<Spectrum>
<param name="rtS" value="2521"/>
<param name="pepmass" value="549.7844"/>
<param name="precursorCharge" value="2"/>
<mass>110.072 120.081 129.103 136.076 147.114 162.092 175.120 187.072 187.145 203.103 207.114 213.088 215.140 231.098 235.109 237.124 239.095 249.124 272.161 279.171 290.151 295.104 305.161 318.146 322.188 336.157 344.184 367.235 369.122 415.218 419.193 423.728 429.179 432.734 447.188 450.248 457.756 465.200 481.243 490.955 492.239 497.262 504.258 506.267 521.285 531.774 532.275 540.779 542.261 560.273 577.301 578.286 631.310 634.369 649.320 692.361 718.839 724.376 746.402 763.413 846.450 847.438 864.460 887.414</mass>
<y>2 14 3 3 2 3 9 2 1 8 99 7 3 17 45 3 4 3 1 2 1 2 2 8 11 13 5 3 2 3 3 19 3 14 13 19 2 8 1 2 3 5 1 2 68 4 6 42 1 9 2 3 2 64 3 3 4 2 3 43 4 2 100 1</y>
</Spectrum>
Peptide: SFTELAQFR (confidence 99%)
Modified residues: none
Molecular formula: C50H75N13O15
Bond coverage: 8 of 8
Protein's organism: Homo sapiens
Observed mass: 1097.554 Da
Assignments: F immonium (120.081); y1 (175.120); internal TE-28 (203.103); a2 (207.114); internal TE-18 (213.088); internal TE (231.098); b2 (235.109); internal FT (249.124); y2-17 (305.161); b3-18 (318.146); y2 (322.188); b3 (336.157); internal TEL (344.184); internal TELA (415.218); y7-18(2+) (423.728); y7(2+) (432.734); b4-18 (447.188); y3 (450.248); b4 (465.200); y8-18(2+) (497.262); y4-17 (504.258); y8(2+) (506.267); y4 (521.285); precursor-18(2+) (540.779); b5-18 (560.273); b5 (578.286); b6-18 (631.310); y5 (634.369); b6 (649.320); y6 (763.413); y7-18 (846.450); y7-17 (847.438); y7 (864.460)

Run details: Biological source: Homo sapiens. The experiment used HCD for fragmentation.